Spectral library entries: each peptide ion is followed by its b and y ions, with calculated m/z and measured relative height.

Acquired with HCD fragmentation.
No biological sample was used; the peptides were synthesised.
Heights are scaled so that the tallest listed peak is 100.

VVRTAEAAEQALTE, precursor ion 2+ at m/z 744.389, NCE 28
148.060 ... 13.6% y1 | 199.144 ... 2.1% b2 |
249.108 ... 84.3% y2 | 355.245 ... 4.4% b3 |
362.192 ... 11.8% y3 | 364.208 ... 1.2% b7++ |
399.727 ... 6.8% b8++ | 433.229 ... 4.9% y4 |
456.293 ... 1.2% b4 | 464.248 ... 29.4% b9++ |
527.330 ... 4.9% b5 | 528.278 ... 73.9% b10++ |
561.288 ... 2.6% y5 | 563.796 ... 100.0% b11++ |
620.338 ... 8.1% b12++ | 656.373 ... 13.1% b6 |
670.862 ... 42.7% b13++ | 690.330 ... 1.7% y6 |
727.410 ... 16.4% b7 | 798.447 ... 29.1% b8 |
832.405 ... 1.1% y8 | 927.489 ... 30.2% b9 |
1055.548 ... 27.4% b10 | 1126.585 ... 62.8% b11 |
1239.669 ... 52.7% b12 | 1289.633 ... 1.3% y12 |
1340.717 ... 1.4% b13

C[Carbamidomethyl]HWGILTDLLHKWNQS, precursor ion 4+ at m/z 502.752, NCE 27
106.050 ... 3.9% y1 | 298.097 ... 21.4% b2 |
484.176 ... 14.4% b3 | 513.280 ... 6.1% y8++ |
541.198 ... 74.4% b4 | 570.793 ... 17.8% y9++ |
621.317 ... 100.0% y10++ | 654.282 ... 72.8% b5 |
662.326 ... 6.0% y5 | 677.859 ... 64.3% y11++ |
767.366 ... 5.2% b6 | 799.385 ... 25.7% y6 |
912.469 ... 6.5% y7

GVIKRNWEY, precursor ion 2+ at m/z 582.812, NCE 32
157.097 ... 27.0% b2 | 182.081 ... 31.6% y1 |
270.181 ... 8.1% b3 | 311.124 ... 3.2% y2 |
398.276 ... 2.8% b4 | 427.753 ... 10.3% b7++ |
448.225 ... 17.3% y6++ | 492.275 ... 57.1% b8++ |
497.203 ... 2.9% y3 | 504.767 ... 60.1% y7++ |
554.301 ... 8.1% y8++ | 554.377 ... 6.7% b5 |
668.420 ... 15.4% b6 | 767.347 ... 47.6% y5 |
854.500 ... 24.4% b7 | 895.442 ... 100.0% y6 |
983.542 ... 24.2% b8 | 1008.526 ... 85.1% y7

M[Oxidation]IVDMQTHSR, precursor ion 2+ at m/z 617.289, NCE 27
175.119 ... 7.3% y1 | 261.127 ... 39.7% b2 |
262.151 ... 9.5% y2 | 360.195 ... 29.6% b3 |
399.210 ... 8.3% y3 | 437.695 ... 4.9% y7++ |
475.222 ... 10.7% b4 | 487.230 ... 25.2% y8++ |
500.258 ... 13.3% y4 | 543.772 ... 3.8% y9++ |
628.316 ... 17.1% y5 | 759.357 ... 22.8% y6 |
874.384 ... 70.6% y7 | 972.428 ... 5.4% b8 |
973.452 ... 100.0% y8 | 1086.536 ... 5.5% y9

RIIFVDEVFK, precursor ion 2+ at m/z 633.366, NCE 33
147.113 ... 36.4% y1 | 270.192 ... 1.3% b2 |
294.181 ... 56.9% y2 | 315.210 ... 1.1% b5++ |
372.724 ... 1.4% b6++ | 383.277 ... 4.7% b3 |
393.250 ... 8.0% y3 | 437.245 ... 2.1% b7++ |
486.779 ... 0.6% b8++ | 522.292 ... 10.2% y4 |
530.345 ... 8.3% b4 | 629.413 ... 12.1% b5 |
637.319 ... 3.6% y5 | 736.388 ... 1.3% y6 |
744.440 ... 56.2% b6 | 873.483 ... 100.0% b7 |
883.456 ... 2.5% y7 | 972.551 ... 54.2% b8 |
996.540 ... 1.7% y8 | 1109.624 ... 1.9% y9 |
1119.620 ... 19.9% b9

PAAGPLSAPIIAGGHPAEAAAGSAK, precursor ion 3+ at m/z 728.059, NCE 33
147.113 ... 18.9% y1 | 169.097 ... 100.0% b2 |
218.150 ... 14.5% y2 | 240.134 ... 63.0% b3 |
297.156 ... 45.6% b4 | 305.182 ... 7.0% y3 |
362.203 ... 17.4% y4 | 394.208 ... 5.2% b5 |
433.241 ... 16.0% y5 | 436.727 ... 9.7% y10++ |
504.278 ... 8.4% y6 | 505.257 ... 8.7% y11++ |
507.293 ... 12.9% b6 | 562.278 ... 8.2% y13++ |
575.315 ... 11.2% y7 | 594.325 ... 10.0% b7 |
597.797 ... 15.0% y14++ | 654.339 ... 21.8% y15++ |
655.864 ... 6.8% b15++ | 665.362 ... 19.6% b8 |
704.357 ... 11.3% y8 | 710.881 ... 4.9% y16++ |
759.407 ... 75.0% y17++ | 775.394 ... 10.6% y9 |
794.926 ... 25.8% y18++ | 804.431 ... 6.2% b18++ |
838.442 ... 25.9% y19++ | 839.949 ... 4.9% b19++ |
872.447 ... 94.2% y10 | 875.499 ... 15.9% b10 |
894.984 ... 6.7% y20++ | 943.510 ... 18.5% y21++ |
972.021 ... 12.5% y22++ | 988.583 ... 3.6% b11 |
1007.539 ... 7.5% y23++ | 1009.506 ... 8.3% y11 |
1043.058 ... 2.3% y24++ | 1066.528 ... 7.1% y12 |
1123.549 ... 28.0% y13 | 1173.663 ... 6.9% b14 |
1194.586 ... 25.9% y14 | 1307.670 ... 10.4% y15 |
1310.722 ... 3.0% b15 | 1420.754 ... 2.3% y16 |
1517.807 ... 28.0% y17 | 1588.844 ... 2.3% y18 |
1675.876 ... 1.9% y19

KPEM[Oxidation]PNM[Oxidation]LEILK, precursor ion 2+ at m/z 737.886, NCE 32
147.113 ... 87.5% y1 | 226.155 ... 46.9% b2 |
260.197 ... 100.0% y2 | 355.198 ... 23.4% b3 |
357.168 ... 4.4% b6++ | 373.281 ... 39.0% y3 |
430.686 ... 36.0% b7++ | 502.233 ... 24.4% b4 |
502.324 ... 14.6% y4 | 551.749 ... 43.0% b9++ |
560.791 ... 6.3% y9++ | 599.286 ... 3.0% b5 |
608.291 ... 8.3% b10++ | 615.408 ... 7.4% y5 |
713.329 ... 7.0% b6 | 762.443 ... 3.3% y6 |
860.364 ... 17.0% b7 | 876.486 ... 3.8% y7 |
973.539 ... 47.3% y8 | 1102.491 ... 50.3% b9 |
1120.574 ... 11.6% y9 | 1215.575 ... 29.4% b10 |
1249.617 ... 10.4% y10 | 1328.659 ... 11.9% b11 |
1346.669 ... 11.5% y11

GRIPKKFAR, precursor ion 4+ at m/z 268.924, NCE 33
175.119 ... 42.4% y1 | 214.130 ... 100.0% b2 |
246.156 ... 46.1% y2 | 325.211 ... 3.0% y5++ |
327.214 ... 18.7% b3 | 373.737 ... 2.6% y6++ |
393.224 ... 45.5% y3 | 521.319 ... 58.5% y4 |
552.362 ... 4.7% b5 | 649.414 ... 24.6% y5

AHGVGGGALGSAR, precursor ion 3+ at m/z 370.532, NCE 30
167.098 ... 1.0% y3++ | 175.119 ... 10.5% y1 |
195.608 ... 0.3% y4++ | 209.103 ... 9.9% b2 |
246.156 ... 4.0% y2 | 252.150 ... 3.0% y5++ |
266.125 ... 8.1% b3 | 268.632 ... 0.6% b7++ |
304.151 ... 0.4% b8++ | 333.188 ... 10.4% y3 |
365.193 ... 5.2% b4 | 390.210 ... 100.0% y4 |
422.215 ... 1.9% b5 | 479.236 ... 2.1% b6 |
503.294 ... 16.7% y5 | 536.258 ... 20.1% b7 |
574.331 ... 0.8% y6 | 607.295 ... 24.0% b8 |
631.352 ... 0.3% y7 | 688.374 ... 0.1% y8 |
720.379 ... 0.1% b9 | 745.395 ... 0.3% y9 |
777.400 ... 0.1% b10 | 844.464 ... 0.1% y10

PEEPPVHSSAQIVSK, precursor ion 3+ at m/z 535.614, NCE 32
147.113 ... 36.9% y1 | 227.103 ... 52.7% b2 |
234.145 ... 50.9% y2 | 333.213 ... 18.1% y3 |
356.145 ... 38.0% b3 | 393.693 ... 20.2% b7++ |
446.297 ... 7.1% y4 | 453.198 ... 17.3% b4 |
478.762 ... 22.3% y9++ | 576.822 ... 13.5% y11++ |
580.273 ... 38.5% b11++ | 625.349 ... 100.0% y12++ |
636.815 ... 7.9% b12++ | 649.319 ... 36.5% b6 |
689.870 ... 7.4% y13++ | 732.425 ... 14.0% y7 |
754.391 ... 15.4% y14++ | 786.378 ... 7.0% b7 |
819.457 ... 44.7% y8 | 956.516 ... 12.1% y9 |
1152.637 ... 6.2% y11 | 1159.538 ... 5.5% b11

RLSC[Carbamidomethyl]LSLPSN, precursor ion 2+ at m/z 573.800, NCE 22
133.061 ... 5.6% y1 | 220.093 ... 2.3% y2 |
270.192 ... 0.3% b2 | 317.146 ... 87.5% y3 |
357.224 ... 0.3% b3 | 359.189 ... 0.7% b6++ |
415.731 ... 1.3% b7++ | 430.230 ... 5.6% y4 |
464.258 ... 3.1% b8++ | 507.774 ... 1.1% b9++ |
517.255 ... 2.3% b4 | 517.262 ... 2.3% y5 |
630.339 ... 4.9% b5 | 630.346 ... 4.9% y6 |
717.371 ... 7.5% b6 | 830.455 ... 100.0% b7 |
877.408 ... 0.5% y8 | 927.508 ... 0.7% b8 |
1014.540 ... 6.8% b9

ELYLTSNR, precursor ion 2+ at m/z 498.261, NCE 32
175.119 ... 6.8% y1 | 239.124 ... 0.2% y4++ |
243.134 ... 24.4% b2 | 289.162 ... 3.2% y2 |
295.666 ... 1.0% y5++ | 376.194 ... 27.4% y3 |
377.198 ... 3.8% y6++ | 406.197 ... 4.7% b3 |
433.740 ... 0.1% y7++ | 477.242 ... 100.0% y4 |
519.281 ... 0.3% b4 | 590.326 ... 58.2% y5 |
620.329 ... 0.1% b5 | 753.389 ... 53.0% y6 |
866.473 ... 1.4% y7

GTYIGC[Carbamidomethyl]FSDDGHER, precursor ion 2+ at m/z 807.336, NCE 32
159.076 ... 1.1% b2 | 175.119 ... 8.5% y1 |
304.162 ... 3.7% y2 | 322.140 ... 16.9% b3 |
435.224 ... 1.9% b4 | 441.220 ... 2.8% y3 |
481.702 ... 0.9% y8++ | 498.242 ... 39.7% y4 |
561.717 ... 4.7% y9++ | 590.228 ... 9.0% y10++ |
613.269 ... 21.0% y5 | 646.770 ... 5.0% y11++ |
728.296 ... 11.1% y6 | 728.302 ... 11.1% y12++ |
815.328 ... 28.2% y7 | 962.396 ... 26.7% y8 |
1122.427 ... 18.5% y9 | 1179.448 ... 100.0% y10 |
1292.532 ... 15.8% y11 | 1455.596 ... 2.8% y12

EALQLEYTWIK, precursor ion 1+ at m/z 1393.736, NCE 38
147.113 ... 23.0% y1 | 201.087 ... 100.0% b2 |
260.197 ... 52.1% y2 | 314.171 ... 66.6% b3 |
442.230 ... 51.0% b4 | 446.276 ... 20.9% y3 |
547.324 ... 17.9% y4 | 555.314 ... 20.6% b5 |
684.356 ... 16.0% b6